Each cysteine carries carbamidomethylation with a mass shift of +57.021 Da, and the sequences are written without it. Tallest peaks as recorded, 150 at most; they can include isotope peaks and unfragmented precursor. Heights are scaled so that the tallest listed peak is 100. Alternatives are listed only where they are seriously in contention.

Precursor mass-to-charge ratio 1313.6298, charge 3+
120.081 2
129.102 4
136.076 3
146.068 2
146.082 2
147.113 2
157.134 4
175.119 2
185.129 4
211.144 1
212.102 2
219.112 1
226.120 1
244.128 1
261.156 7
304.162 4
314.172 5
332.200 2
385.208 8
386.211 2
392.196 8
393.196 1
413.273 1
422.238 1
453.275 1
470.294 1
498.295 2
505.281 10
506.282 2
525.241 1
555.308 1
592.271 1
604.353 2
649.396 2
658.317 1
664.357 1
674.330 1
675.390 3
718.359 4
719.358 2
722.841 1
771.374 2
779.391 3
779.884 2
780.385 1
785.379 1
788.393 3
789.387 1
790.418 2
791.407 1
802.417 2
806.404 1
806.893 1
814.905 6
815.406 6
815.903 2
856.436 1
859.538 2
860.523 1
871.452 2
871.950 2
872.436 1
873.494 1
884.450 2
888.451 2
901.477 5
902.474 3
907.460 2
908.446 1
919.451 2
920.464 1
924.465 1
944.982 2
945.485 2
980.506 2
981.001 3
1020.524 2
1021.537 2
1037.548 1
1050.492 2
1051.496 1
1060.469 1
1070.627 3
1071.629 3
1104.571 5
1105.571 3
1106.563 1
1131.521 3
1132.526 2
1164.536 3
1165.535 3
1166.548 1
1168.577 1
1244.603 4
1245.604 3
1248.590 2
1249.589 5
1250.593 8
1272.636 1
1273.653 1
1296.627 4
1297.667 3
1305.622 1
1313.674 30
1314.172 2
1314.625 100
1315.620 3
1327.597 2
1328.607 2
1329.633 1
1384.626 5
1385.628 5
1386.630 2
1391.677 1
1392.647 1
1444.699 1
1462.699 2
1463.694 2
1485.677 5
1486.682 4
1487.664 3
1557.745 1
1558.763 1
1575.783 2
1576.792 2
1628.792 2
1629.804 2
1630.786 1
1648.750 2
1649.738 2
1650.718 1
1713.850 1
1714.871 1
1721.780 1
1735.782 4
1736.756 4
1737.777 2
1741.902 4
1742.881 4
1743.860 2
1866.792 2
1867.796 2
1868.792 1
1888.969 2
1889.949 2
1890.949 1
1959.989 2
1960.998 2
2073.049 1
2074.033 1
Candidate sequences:
- ALEAIGYTERPAGNNAIFALMSYTGYNMEDAVIMNK (prob. 99%)
Formula: C173H268N44O55S3; Precursor error: -0.3 ppm; Explained intensity: 41%
Peaks accounted for:
imm F: 120.081
y1-H2O: 129.102
imm Y: 136.076
y1: 147.113
a2: 157.134
b2: 185.129
int(FA): 219.112
int(PAG): 226.120
y2-NH3: 244.128
y2: 261.156
b3: 314.172
int(AIF): 332.200
b4: 385.208
b4 M+1: 386.211
y3: 392.196
y3 M+1: 393.196
b5: 498.295
y4: 505.281
y4 M+1: 506.282
int(PAGNNA): 525.241
b6: 555.308
y5: 604.353
y6: 675.390
b15++: 779.391
y7: 790.418
b16-NH3++: 806.404
b16++: 814.905
b16++ M+1: 815.406
b16++ M+2: 815.903
b17++: 871.452
b17++ M+1: 871.950
y8: 919.451
b18++: 944.982
b18++ M+1: 945.485
b19++: 980.506
b19++ M+1: 981.001
y9: 1050.492
y9 M+1: 1051.496
b10: 1104.571
b10 M+1: 1105.571
y10: 1164.536
y10 M+1: 1165.535
y10 M+2: 1166.548
y22++: 1248.590
b12: 1272.636
y23-H2O++: 1296.627
b25-H2O++: 1297.667
y23++: 1305.622
y11: 1327.597
y11 M+1: 1328.607
y12: 1384.626
y12 M+1: 1385.628
y12 M+2: 1386.630
y13: 1485.677
y13 M+1: 1486.682
b15: 1557.745
b16: 1628.792
b16 M+1: 1629.804
y14: 1648.750
y15: 1735.782
b17: 1741.902
y16: 1866.792
y16 M+1: 1867.796
y16 M+2: 1868.792
b18: 1888.969
b19: 1959.989
b19 M+1: 1960.998
b20: 2073.049

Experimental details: Experimental condition: organism: Metallosphaera javensis and Candidatus Micrarchaeota ARM-1; material: whole cells; treatment: co-culture with symbiont ARM-1. Enzyme: trypsin. Spectra from Orbitrap Exploris 480, fragmentation method HCD.